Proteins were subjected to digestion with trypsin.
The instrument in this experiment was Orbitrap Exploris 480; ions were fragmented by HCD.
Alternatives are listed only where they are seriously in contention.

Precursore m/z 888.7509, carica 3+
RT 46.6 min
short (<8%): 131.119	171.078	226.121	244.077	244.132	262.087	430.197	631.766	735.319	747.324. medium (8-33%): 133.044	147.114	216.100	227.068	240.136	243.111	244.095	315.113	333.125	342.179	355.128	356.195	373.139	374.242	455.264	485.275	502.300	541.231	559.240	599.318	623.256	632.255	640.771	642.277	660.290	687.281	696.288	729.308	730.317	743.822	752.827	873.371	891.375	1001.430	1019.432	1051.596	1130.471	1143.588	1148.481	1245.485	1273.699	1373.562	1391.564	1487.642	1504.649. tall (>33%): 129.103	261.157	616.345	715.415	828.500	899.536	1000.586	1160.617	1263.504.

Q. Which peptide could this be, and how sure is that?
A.
* EKDGETSGSQEDQLC(cam)TALVNQLNK (prob. 99%)

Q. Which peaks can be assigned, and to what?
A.
147.11,y1
261.16,y2
374.24,y3
502.30,y4
616.35,y5
715.42,y6
828.50,y7
899.54,y8
1000.59,y9
1160.62,y10
1273.70,y11
430.20,b4
559.24,b5
660.29,b6
747.32,b7
891.38,b9
1019.43,b10
1148.48,b11
1263.50,b12
632.26,b12^2
1391.56,b13
696.29,b13^2
1504.65,b14
752.83,b14^2
129.10,y1-18
244.13,y2-17
485.28,y4-17
599.32,y5-17
1143.59,y10-17
240.14,b2-18
541.23,b5-18
642.28,b6-18
729.31,b7-18
873.37,b9-18
1001.43,b10-18
1130.47,b11-18
1245.49,b12-18
623.26,b12-18^2
1373.56,b13-18
687.28,b13-18^2
743.82,b14-18^2
216.10,SQ internal
243.11,NQ internal
244.08,C(cam)T-18 internal
244.10,DQ internal
262.09,C(cam)T internal
315.11,C(cam)TA-18 internal
333.13,C(cam)TA internal
342.18,VNQ internal
355.13,QED-18 internal
356.20,NQL internal
373.14,QED internal
455.26,LVNQ internal
133.04,imm C(cam)

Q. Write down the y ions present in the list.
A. y1, y2, y3, y4, y5, y6, y7, y8, y9, y10 and y11.